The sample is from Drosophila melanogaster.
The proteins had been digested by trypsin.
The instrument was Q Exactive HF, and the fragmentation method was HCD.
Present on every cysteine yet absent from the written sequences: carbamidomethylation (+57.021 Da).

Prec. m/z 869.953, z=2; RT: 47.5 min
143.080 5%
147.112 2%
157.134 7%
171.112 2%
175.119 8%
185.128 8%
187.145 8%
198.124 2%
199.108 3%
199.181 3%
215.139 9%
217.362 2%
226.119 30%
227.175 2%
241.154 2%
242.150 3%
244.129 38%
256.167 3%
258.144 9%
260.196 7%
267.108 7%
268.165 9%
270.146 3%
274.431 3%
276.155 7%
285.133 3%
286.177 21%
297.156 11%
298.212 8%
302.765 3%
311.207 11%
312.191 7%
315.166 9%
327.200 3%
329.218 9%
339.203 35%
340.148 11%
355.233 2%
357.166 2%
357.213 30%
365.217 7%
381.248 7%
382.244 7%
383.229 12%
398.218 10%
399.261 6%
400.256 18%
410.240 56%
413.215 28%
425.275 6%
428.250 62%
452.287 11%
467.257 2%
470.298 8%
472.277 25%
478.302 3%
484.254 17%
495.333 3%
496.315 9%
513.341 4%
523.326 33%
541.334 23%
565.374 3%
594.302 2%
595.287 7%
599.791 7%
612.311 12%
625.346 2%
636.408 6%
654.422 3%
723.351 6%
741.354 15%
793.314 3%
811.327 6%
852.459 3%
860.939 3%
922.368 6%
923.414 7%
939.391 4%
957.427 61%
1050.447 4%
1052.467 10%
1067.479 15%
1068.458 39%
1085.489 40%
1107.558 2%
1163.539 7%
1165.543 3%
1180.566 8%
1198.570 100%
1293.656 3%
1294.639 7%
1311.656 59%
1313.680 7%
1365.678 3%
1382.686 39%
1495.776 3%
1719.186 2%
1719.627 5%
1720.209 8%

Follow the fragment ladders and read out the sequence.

The precursor has m/z 869.953 and charge 2+, which gives a neutral mass of 1737.891 Da.

y series | from C-terminus | start H2O + H+ (19.018):
y1 147.112: +128.094 = K
y2 276.155: +129.043 = E
y3 413.215: +137.060 = H
y4 484.254: +71.039 = A
y5 612.311: +128.057 = Q
y6 741.354: +129.043 = E
y8 957.427: +216.073 = perhaps D + T, or E + S (order unknown)
y9 1085.489: +128.062 = Q
y10 1198.570: +113.081 = L/I
y11 1311.656: +113.086 = L/I
y12 1382.686: +71.030 = A
y13 1495.776: +113.090 = L/I
Taking the last y ion from MH+ leaves 243.12 = perhaps D + K, or R + S (order unknown)

b series (read from the N-terminus; start 1.007, a proton):
b2 143.080: +142.073 = a mass that would fit A + A
b3 244.129: +101.049 = T
b4 357.213: +113.084 = L/I
b5 428.250: +71.037 = A
b6 541.334: +113.084 = L/I
b7 654.422: +113.088 = L/I

Result: [142.073]TLALLQ[216.073]EQAHEK, incomplete where a mass is shown. L stands for leucine or isoleucine, which have the same mass.

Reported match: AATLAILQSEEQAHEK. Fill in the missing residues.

AA accounts for the 142.073 gap (calc. 142.074).
SE accounts for the 216.073 gap (calc. 216.075).
Total: 1737.890 Da calculated, 1737.891 Da from the precursor.

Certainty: high, 99%
Interpreted peaks:
* 147.112 = y_1
* 276.155 = y_2
* 413.215 = y_3
* 484.254 = y_4
* 612.311 = y_5
* 741.354 = y_6
* 957.427 = y_8
* 1085.489 = y_9
* 1198.570 = y_10
* 599.791 = y_10++
* 1311.656 = y_11
* 1382.686 = y_12
* 1495.776 = y_13
* 143.080 = b_2
* 244.129 = b_3
* 357.213 = b_4
* 428.250 = b_5
* 541.334 = b_6
* 654.422 = b_7
* 258.144 = y_2-H2O
* 594.302 = y_5-H2O
* 595.287 = y_5-NH3
* 723.351 = y_6-H2O
* 1067.479 = y_9-H2O
* 1068.458 = y_9-NH3
* 1180.566 = y_10-H2O
* 1293.656 = y_11-H2O
* 1294.639 = y_11-NH3
* 1365.678 = y_12-NH3
* 226.119 = b_3-H2O
* 339.203 = b_4-H2O
* 410.240 = b_5-H2O
* 523.326 = b_6-H2O
* 636.408 = b_7-H2O
* 329.218 = a_4
* 400.256 = a_5
* 513.341 = a_6
* 860.939 = parent-H2O++
* 157.134 = int. LA-CO
* 185.128 = int. LA
* 187.145 = int. TL-CO
* 199.181 = int. IL-CO
* 215.139 = int. TL
* 227.175 = int. IL
* 242.150 = int. LQ
* 267.108 = int. HE
* 268.165 = int. ATL-H2O
* 286.177 = int. ATL
* 298.212 = int. LAI
* 355.233 = int. ILQ
* 399.261 = int. TLAI